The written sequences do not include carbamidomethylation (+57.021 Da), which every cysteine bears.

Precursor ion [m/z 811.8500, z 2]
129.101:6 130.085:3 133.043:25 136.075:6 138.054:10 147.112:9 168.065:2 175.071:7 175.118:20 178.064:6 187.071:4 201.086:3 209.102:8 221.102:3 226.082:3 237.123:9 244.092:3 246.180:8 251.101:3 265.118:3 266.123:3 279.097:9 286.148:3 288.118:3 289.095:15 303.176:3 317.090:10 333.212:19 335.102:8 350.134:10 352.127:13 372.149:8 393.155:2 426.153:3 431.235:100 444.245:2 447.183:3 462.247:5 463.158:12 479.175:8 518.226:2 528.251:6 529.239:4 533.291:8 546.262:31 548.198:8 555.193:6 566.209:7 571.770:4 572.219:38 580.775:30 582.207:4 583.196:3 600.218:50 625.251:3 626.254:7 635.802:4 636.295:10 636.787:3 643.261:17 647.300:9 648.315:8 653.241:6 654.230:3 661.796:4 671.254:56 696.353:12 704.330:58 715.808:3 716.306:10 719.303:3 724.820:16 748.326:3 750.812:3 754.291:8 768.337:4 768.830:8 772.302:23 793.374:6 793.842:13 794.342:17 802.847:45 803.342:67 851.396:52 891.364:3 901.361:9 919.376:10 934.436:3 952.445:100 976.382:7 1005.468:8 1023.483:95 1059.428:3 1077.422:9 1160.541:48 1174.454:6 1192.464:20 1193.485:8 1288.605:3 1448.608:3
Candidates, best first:
#1 SSCQHATFGTN[+0.9840]GAQR (99%)
Formula: C64H99N23O25S | Error: -3.0 ppm | Share of listed intensity explained: 78% | Precursor neutral mass: 1621.685 Da | Residues whose order the peaks leave open: none
Peak annotations: imm. C(cam) 133.043, b2+ 175.071, y1+ 175.118, int. HA 209.102, int. N[+0.9840]GA 244.092, int. QH 266.123, y2-NH3+ 286.148, int. CQ 289.095, y2+ 303.176, b3-H2O+ 317.090, b3+ 335.102, int. N[+0.9840]GAQ 372.149, int. CQH 426.153, y4+ 431.235, b4+ 463.158, y5-NH3+ 529.239, y5+ 546.262, y11-H2O++ 571.770, a5+ 572.219, y11++ 580.775, b5-H2O+ 582.207, b5-NH3+ 583.196, b5+ 600.218, b12++ 625.251, y12-H2O++ 635.802, y12-NH3++ 636.295, a6+ 643.261, b6-H2O+ 653.241, b6-NH3+ 654.230, b6+ 671.254, y7+ 704.330, y13-H2O++ 715.808, y13-NH3++ 716.306, y13++ 724.820, b7-H2O+ 754.291, y14++ 768.337, b7+ 772.302, p-H2O++ 802.847, p-NH3++ 803.342, y8+ 851.396, b8-H2O+ 901.361, b8+ 919.376, y9-H2O+ 934.436, y9+ 952.445, b9+ 976.382, y10-H2O+ 1005.468, y10+ 1023.483, b10-H2O+ 1059.428, y11+ 1160.541, b11-H2O+ 1174.454, b11+ 1192.464, y12+ 1288.605

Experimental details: Species sampled: Homo sapiens. Experimental condition: material: serum antibodies; clinical group: pemphigus; extract: desmoglein affinity-purified (bound) fraction; method: LC-MS/MS, Q Exactive Plus. Spectra were acquired by HCD fragmentation.